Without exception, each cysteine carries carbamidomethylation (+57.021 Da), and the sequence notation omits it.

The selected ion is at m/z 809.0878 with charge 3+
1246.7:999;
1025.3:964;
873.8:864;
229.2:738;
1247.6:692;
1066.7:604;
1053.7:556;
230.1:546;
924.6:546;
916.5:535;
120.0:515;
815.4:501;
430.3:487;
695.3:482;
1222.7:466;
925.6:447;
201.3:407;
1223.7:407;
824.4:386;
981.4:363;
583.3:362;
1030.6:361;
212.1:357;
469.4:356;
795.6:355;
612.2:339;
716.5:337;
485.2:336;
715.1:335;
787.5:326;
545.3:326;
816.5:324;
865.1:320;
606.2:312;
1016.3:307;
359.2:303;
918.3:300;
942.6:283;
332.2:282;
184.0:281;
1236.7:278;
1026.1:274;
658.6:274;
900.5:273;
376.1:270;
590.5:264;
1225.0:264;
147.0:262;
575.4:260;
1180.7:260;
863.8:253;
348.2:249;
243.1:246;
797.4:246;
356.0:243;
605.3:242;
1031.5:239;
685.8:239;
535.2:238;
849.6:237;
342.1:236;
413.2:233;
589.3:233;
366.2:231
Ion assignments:
147.0: y1
589.3: y5
815.4: y7
916.5: y8
1246.7: y11
356.0: b3
469.4: b4
695.3: b6
348.2: b6²⁺
824.4: b7
1066.7: b9
590.5: b10²⁺
1236.7: b11
243.1: y2-NH3
816.5: y7 iso1
1247.6: y11 iso1
Candidate peptides:
1. HSMILLENQIGCLTPELSELK: very high
PTMs: only the fixed ones
Elemental formula: C105H177N27O34S2
Calculated monoisotopic mass: 2424.2393 Da
Precursor error: +0.9 ppm
Explained intensity: 28%
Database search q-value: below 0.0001
From protein: Nesprin-2 (SYNE2, Q8WXH0)
Taxon: Homo sapiens

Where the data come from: Organism: Homo sapiens. Proteolysis: trypsin. Note that the data were acquired on Orbitrap Eclipse with HCD fragmentation. Fragments were measured at unit resolution, so match them within 0.5 m/z.